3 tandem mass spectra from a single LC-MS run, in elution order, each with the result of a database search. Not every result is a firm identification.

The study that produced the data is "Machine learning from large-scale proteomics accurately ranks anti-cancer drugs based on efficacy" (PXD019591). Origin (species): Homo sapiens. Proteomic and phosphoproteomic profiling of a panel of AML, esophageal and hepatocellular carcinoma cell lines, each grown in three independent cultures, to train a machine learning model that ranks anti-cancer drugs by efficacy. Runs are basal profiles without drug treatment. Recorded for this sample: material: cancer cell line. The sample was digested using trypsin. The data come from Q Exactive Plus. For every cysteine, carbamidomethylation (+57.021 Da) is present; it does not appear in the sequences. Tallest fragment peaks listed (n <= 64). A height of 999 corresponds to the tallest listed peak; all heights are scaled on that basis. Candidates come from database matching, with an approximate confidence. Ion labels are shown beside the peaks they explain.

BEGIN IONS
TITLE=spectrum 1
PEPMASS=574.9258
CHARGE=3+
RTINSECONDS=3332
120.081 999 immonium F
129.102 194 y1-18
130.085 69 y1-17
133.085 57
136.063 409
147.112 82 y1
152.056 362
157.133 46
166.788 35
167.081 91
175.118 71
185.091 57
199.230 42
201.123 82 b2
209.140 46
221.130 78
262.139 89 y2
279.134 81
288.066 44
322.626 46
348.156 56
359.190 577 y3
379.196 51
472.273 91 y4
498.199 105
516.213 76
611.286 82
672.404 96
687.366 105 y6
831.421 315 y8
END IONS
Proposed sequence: ISS[Phospho]FETFGSSQLPDK (50%) or ISSFET[Phospho]FGSSQLPDK (35%) or IS[Phospho]SFETFGSSQLPDK (10%)
The site of the modification is ambiguous.
Taxon: Homo sapiens
Precursor neutral mass: 1721.756 Da

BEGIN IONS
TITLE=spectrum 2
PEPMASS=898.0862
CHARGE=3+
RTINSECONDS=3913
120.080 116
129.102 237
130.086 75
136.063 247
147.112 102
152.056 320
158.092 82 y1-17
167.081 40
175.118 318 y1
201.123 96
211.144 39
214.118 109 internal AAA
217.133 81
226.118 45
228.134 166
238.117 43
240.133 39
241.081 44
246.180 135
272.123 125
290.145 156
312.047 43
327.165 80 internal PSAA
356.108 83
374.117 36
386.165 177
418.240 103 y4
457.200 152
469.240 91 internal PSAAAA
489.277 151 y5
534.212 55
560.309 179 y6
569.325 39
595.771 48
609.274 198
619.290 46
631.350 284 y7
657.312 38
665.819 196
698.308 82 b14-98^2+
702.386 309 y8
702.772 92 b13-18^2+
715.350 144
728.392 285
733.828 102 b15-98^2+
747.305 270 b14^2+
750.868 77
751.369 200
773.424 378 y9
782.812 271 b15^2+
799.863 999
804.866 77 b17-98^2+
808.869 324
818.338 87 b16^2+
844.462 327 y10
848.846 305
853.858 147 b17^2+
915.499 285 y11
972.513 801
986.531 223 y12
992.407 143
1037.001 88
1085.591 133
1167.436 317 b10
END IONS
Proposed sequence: KGS[Phospho]PCGEEELPSAAAAAAAAAAAAAATAR (98%)
Elemental formula: C107H179N34O43PS
Mass error: +1.6 ppm
Share of listed intensity explained: 39%
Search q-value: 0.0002
Taxon: Homo sapiens
Precursor neutral mass: 2691.237 Da
Order taken from the database: K1-L10, P11-A14, A26-A28

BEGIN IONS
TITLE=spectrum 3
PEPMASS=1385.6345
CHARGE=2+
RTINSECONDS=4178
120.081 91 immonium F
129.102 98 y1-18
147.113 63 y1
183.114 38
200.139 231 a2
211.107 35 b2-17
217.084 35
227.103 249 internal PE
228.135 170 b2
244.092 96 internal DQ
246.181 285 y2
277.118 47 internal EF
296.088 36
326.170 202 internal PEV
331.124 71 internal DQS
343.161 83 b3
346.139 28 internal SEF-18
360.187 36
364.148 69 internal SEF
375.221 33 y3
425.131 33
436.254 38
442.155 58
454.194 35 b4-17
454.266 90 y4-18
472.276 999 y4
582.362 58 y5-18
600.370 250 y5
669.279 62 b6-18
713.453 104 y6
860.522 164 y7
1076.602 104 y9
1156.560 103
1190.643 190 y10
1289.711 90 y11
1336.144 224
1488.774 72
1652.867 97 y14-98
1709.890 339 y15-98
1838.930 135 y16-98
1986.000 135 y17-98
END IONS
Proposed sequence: NIDQSEFEGFS[Phospho]FVNSEFLKPEVK (98%)
Elemental formula: C123H181N28O43P
Mass error: -1.1 ppm
Share of listed intensity explained: 87%
Taxon: Homo sapiens
Precursor neutral mass: 2769.254 Da
Order taken from the database: N1-I2, Q4-F12, S15-E16